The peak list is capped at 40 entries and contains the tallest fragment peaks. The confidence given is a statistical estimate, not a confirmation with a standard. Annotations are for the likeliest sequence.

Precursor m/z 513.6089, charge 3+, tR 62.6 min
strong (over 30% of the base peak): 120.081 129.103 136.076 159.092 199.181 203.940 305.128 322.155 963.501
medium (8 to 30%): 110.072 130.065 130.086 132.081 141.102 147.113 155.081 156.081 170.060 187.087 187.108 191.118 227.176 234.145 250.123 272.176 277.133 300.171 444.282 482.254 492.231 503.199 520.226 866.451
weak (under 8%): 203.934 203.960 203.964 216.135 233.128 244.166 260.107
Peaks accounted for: 110.07 = immonium H, 129.10 = y1-H2O, 130.09 = y1-NH3, 136.08 = immonium Y, 147.11 = y1, 155.08 = int PG, 159.09 = immonium W, 199.18 = a2, 216.14 = y2-H2O, 227.18 = b2, 234.15 = y2, 272.18 = int LW-CO, 300.17 = int LW, 444.28 = y4, 482.25 = y9²⁺, 520.23 = int PGNNH, 866.45 = y8, 963.50 = y9
Top hit: LLWYPGNNHPISK - good; alternatively LLWYPGNNHPLSK - speculative
Mass alone cannot separate the I and L versions.
Chemical formula: C73H107N19O18
Calculated mass: 1537.8041 Da
Matched intensity: 59%
Backbone bonds with an ion: 6 of 12
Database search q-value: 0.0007
Neutral mass: 1537.805 Da

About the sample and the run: Peptides were generated by digestion with trypsin. Note that the instrument was Q Exactive.